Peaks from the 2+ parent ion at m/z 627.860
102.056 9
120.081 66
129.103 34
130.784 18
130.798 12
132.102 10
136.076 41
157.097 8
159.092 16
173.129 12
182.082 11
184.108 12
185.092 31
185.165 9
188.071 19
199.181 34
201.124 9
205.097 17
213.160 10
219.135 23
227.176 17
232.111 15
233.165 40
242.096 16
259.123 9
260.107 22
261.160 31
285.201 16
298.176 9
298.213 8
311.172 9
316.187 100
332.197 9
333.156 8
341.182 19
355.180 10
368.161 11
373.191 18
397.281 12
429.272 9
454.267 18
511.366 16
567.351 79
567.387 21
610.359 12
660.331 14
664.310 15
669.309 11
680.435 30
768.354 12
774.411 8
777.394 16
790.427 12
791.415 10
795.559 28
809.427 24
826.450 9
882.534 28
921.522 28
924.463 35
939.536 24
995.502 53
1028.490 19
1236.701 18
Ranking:
  QMLPDKLIPSL	99%
Share of listed intensity explained: 35% | Backbone bonds with an ion: 6 of 10 | Protein match: REST corepressor 2 (RCOR2, Q8IZ40) | Organism: Homo sapiens | Measured neutral mass: 1253.705 Da | Order not fixed by the main ion series: Q1-M2, P4-L7
Ion assignments:
316.187,y3
567.351,internal PDKLI
882.534,y8
921.522,b8-18
939.536,b8
809.427,b7-17
219.135,y2
260.107,b2
341.182,internal PDK
373.191,b3
454.267,internal LPDK
242.096,b2-18
232.111,a2
355.180,b3-18
132.102,y1
201.124,y2-18
826.450,b7
298.176,y3-18
429.272,y4

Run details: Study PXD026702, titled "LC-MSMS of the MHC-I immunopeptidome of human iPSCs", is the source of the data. Organism(s): Homo sapiens. Digestion enzyme: none used. These spectra were measured on Q Exactive HF.